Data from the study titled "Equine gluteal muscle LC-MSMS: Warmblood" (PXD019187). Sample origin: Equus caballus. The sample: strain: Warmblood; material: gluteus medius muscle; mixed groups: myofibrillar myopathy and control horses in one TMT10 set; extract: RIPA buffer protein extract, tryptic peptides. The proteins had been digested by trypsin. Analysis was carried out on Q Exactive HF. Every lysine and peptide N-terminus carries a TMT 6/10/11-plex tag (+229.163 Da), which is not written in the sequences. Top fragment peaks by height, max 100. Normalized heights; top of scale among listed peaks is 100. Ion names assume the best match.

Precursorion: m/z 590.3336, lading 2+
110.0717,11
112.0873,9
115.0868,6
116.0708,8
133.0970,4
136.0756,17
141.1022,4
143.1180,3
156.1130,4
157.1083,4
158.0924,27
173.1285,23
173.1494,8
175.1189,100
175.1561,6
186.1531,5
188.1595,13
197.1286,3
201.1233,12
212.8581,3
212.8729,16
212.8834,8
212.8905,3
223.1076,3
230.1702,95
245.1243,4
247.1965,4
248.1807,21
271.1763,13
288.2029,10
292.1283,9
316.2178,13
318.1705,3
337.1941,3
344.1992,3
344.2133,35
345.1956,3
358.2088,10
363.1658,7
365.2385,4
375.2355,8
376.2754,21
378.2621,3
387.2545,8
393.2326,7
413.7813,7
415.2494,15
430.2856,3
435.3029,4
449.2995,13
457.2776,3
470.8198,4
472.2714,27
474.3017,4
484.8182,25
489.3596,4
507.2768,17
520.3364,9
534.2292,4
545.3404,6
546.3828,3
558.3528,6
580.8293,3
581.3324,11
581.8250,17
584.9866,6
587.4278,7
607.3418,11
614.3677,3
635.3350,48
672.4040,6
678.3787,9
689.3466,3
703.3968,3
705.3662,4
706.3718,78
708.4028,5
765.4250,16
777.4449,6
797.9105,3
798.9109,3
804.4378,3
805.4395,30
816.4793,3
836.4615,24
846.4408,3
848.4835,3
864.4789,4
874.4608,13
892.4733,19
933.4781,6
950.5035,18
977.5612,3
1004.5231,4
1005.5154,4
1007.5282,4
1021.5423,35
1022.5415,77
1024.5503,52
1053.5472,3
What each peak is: 175.1189 y1, 288.2029 y2, 375.2355 y3, 474.3017 y4, 545.3404 y5, 708.4028 y6, 765.4250 y7, 836.4615 y8, 344.2133 b1, 415.2494 b2, 472.2714 b3, 635.3350 b4, 706.3718 b5, 805.4395 b6, 892.4733 b7, 157.1083 y1-H2O, 158.0924 y1-NH3, 271.1763 y2-NH3, 358.2088 y3-NH3, 457.2776 y4-NH3, 689.3466 b5-NH3, 874.4608 b7-H2O, 316.2178 a1, 387.2545 a2, 607.3418 a4, 678.3787 a5, 777.4449 a6, 864.4789 a7, 581.3324 p-H2O^2, 581.8250 p-NH3^2, 173.1285 internal-SL-CO, 201.1233 internal-SL, 292.1283 internal-AGY, 363.1658 internal-AGYA, 112.0873 Imm-R-NH3, 136.0756 Imm-Y, 230.1702 whole tag
Candidate: NAGYAVSLR, probability 99%
Modified residues: only the fixed ones | Backbone bonds with an ion: 8 of 8 | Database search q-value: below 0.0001 | Measured neutral mass: 1178.653 Da